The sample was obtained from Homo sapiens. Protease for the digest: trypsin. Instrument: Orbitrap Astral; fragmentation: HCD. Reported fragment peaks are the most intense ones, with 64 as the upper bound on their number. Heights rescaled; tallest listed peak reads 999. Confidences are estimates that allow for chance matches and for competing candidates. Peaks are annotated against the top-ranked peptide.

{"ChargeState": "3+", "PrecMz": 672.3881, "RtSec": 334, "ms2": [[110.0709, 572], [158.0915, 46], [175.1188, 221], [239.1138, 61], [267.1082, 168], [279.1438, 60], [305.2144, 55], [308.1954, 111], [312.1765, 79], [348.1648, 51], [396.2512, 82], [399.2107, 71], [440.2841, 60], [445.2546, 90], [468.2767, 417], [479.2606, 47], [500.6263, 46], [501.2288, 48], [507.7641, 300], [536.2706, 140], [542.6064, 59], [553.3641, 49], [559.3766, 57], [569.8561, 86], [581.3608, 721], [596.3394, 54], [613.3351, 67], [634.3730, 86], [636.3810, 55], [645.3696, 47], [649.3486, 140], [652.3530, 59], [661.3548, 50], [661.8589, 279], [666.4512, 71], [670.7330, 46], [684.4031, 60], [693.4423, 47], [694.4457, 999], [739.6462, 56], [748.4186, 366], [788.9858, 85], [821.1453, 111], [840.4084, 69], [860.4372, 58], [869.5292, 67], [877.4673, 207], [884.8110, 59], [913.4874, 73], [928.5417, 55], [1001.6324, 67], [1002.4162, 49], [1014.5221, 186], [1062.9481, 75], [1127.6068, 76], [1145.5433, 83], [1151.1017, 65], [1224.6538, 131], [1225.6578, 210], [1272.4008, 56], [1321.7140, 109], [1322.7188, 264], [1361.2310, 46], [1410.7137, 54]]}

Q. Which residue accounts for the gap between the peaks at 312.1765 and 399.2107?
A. With a residue mass of 87.0320, serine (S) matches the gap of 87.0342.

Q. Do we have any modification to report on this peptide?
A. Yes. Modification(s): a TMTpro tag on the N-terminus.

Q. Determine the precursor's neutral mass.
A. It is 2014.142 Da, since (m/z − 1.00728) × 3 gives that value.

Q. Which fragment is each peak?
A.
175.1188,y1 +R
312.1765,y2 +H
399.2107,y3 +S
536.2706,y4 +H
649.3486,y5 +I
748.4186,y6 +V
877.4673,y7 +E
1014.5221,y8 +H
507.7641,y8(2+)
1127.6068,y9 +I
1224.6538,y10 +P
1321.7140,y11 +P
661.3548,y11(2+)
468.2767,b1 +[TMTpro]-Y
581.3608,b2 +L
694.4457,b3 +L
1001.6324,b6 +PPI
569.8561,b7(2+) +H
634.3730,b8(2+) +E
158.0915,y1-17
860.4372,y7-17
652.3530,y11-18(2+)
440.2841,a1
553.3641,a2
666.4512,a3
239.1138,int(HE-28)
267.1082,int(HE)
308.1954,int(LPP)
445.2546,int(PPIH)
479.2606,int(IHEV)
110.0709,imm. H
305.2144,intact tag

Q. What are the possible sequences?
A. {"[TMTpro]-YLLPPIHEVIHSHR": "99%"}